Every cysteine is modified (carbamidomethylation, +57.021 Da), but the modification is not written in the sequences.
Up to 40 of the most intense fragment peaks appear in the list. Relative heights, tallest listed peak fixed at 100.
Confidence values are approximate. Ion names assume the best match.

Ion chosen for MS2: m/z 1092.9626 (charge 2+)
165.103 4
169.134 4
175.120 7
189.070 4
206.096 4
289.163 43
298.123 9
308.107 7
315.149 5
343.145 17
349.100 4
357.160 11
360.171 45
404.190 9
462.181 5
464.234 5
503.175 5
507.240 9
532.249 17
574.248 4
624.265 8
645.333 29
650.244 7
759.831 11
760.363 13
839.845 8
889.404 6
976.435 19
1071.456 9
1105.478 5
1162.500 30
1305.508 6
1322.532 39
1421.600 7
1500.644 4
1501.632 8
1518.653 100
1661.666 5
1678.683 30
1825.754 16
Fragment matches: 175.12 -> y1, 189.07 -> b2, 289.16 -> y2, 308.11 -> internal-FC, 343.15 -> b3-NH3, 357.16 -> internal-CPV, 360.17 -> b3, 404.19 -> y3, 507.24 -> b4, 532.25 -> y4, 645.33 -> y5, 650.24 -> b5-NH3, 759.83 -> y13²⁺, 760.36 -> y6, 839.85 -> y14²⁺, 889.40 -> y7, 976.44 -> y8, 1105.48 -> y9, 1162.50 -> y10, 1305.51 -> y11-NH3, 1322.53 -> y11, 1421.60 -> y12, 1500.64 -> y13-H2O, 1501.63 -> y13-NH3, 1518.65 -> y13, 1661.67 -> y14-NH3, 1678.68 -> y14, 1825.75 -> y15
Call: GMK(carb)FCPVCGESEDIQDNR (confidence 90%)
Modified residues: carbamylation on K3; Theoretical neutral mass: 2183.9034 Da; Error: +3.3 ppm; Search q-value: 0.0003; Neutral mass: 2183.911 Da

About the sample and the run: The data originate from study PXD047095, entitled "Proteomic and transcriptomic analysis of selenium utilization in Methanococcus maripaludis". Species of origin: Methanococcus maripaludis. Conditions of this sample: strain: JJ (DSM 2067); genome: CP026606; material: cells; medium: McSe medium. The enzyme used for digestion was trypsin. Instrument: Q Exactive (fragmentation by HCD).